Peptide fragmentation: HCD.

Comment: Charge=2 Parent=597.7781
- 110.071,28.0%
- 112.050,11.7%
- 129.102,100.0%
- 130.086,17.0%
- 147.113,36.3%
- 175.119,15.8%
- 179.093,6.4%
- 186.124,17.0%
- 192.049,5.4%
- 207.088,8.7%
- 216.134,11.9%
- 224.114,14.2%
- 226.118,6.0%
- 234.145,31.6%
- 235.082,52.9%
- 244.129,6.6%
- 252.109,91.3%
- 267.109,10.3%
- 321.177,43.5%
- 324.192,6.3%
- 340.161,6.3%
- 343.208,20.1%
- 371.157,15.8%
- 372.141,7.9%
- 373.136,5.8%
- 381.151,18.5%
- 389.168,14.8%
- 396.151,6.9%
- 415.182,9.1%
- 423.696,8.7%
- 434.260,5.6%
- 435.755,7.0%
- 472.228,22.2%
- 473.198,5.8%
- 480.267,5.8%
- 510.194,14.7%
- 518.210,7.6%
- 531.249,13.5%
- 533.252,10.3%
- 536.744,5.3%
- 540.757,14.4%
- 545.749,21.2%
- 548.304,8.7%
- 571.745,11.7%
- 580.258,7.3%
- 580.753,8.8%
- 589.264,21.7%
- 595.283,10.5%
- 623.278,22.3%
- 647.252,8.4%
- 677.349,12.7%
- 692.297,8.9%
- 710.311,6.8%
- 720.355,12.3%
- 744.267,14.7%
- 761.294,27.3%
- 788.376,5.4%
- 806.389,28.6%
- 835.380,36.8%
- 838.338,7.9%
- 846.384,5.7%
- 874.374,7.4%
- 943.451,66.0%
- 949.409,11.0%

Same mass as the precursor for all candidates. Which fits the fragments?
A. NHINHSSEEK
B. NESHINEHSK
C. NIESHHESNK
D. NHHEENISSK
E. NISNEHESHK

The peptide is NHHEENISSK (D). Looking at matched b and y ions, we get 5 for A, 3 for B, 2 for C, 17 for D and 2 for E.

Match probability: 0.99
Annotated peaks:
147.113 y1
234.145 y2
321.177 y3
434.260 y4
548.304 y5
677.349 y6
806.389 y7
943.451 y8
472.228 y8(2+)
540.757 y9(2+)
252.109 b2
389.168 b3
518.210 b4
647.252 b5
761.294 b6
381.151 b6(2+)
874.374 b7
129.102 y1-H2O
130.086 y1-NH3
216.134 y2-H2O
788.376 y7-H2O
235.082 b2-NH3
371.157 b3-H2O
372.141 b3-NH3
744.267 b6-NH3
224.114 a2
846.384 a7
589.264 p-NH3(2+)
267.109 internal HE
373.136 internal EEN
396.151 internal HEE
510.194 internal HEEN
110.071 immonium H